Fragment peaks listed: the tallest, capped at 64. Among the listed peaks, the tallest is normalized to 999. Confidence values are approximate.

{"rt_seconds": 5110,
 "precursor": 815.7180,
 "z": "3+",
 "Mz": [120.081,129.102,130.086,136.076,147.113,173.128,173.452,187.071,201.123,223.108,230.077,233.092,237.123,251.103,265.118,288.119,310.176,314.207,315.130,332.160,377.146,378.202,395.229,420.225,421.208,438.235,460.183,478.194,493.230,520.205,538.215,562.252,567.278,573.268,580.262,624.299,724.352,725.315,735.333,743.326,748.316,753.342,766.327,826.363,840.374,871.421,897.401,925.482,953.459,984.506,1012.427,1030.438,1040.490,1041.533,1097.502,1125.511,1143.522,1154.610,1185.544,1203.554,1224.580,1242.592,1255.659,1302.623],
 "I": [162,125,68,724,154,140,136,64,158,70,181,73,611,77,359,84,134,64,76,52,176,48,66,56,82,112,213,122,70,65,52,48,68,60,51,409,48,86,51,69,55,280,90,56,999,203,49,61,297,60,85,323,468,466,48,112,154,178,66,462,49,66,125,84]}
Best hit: TYLDSYTADLVYSISEGEQYK
Conf.: very strong, 99%
Runners-up: none in contention
PTMs: none
Monoisotopic mass: 2444.1271 Da
Mass error: +2.1 ppm
Explained intensity: 74%
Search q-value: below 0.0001
Protein: Outer membrane protein assembly factor BamA (SMUL_0310, A0AA86E1C2)
Position in protein: 242-262
Protein's organism: Sulfurospirillum multivorans
Observed mass: 2444.132 Da
Ions assigned: 147.113 is y1, 310.176 is y2, 438.235 is y3, 567.278 is y4, 624.299 is y5, 753.342 is y6, 840.374 is y7, 953.459 is y8, 1040.490 is y9, 1203.554 is y10, 1302.623 is y11, 265.118 is b2, 378.202 is b3, 493.230 is b4, 580.262 is b5, 743.326 is b6, 1030.438 is b9, 1143.522 is b10, 1242.592 is b11, 129.102 is y1-H2O, 130.086 is y1-NH3, 420.225 is y3-H2O, 421.208 is y3-NH3, 735.333 is y6-H2O, 1185.544 is y10-H2O, 562.252 is b5-H2O, 725.315 is b6-H2O, 826.363 is b7-H2O, 897.401 is b8-H2O, 1012.427 is b9-H2O, 1125.511 is b10-H2O, 1224.580 is b11-H2O, 237.123 is a2, 173.128 is internal SI-CO, 187.071 is internal AD, 201.123 is internal SI, 223.108 is internal SY-CO, 233.092 is internal SY-H2O, 251.103 is internal SY, 288.119 is internal TAD, 315.130 is internal GEQ, 136.076 is immonium Y
Likely also present: NDFTIGIFDDVTFK (2+), giving 230.077 is b2, 377.146 is b3, 395.229 is y3, 478.194 is b4, 724.352 is y6, 871.421 is y7, 984.506 is y8, 1041.533 is y9, 1154.610 is y10, 1255.659 is y11

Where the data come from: Organisms in this study: Sulfurospirillum multivorans and Sulfurospirillum cavolei NBRC 109482. Recorded for this sample: material: cells; extract: crude extract, short SDS gel cleanup. Proteins were proteolysed with trypsin. Measured on Orbitrap Fusion (HCD).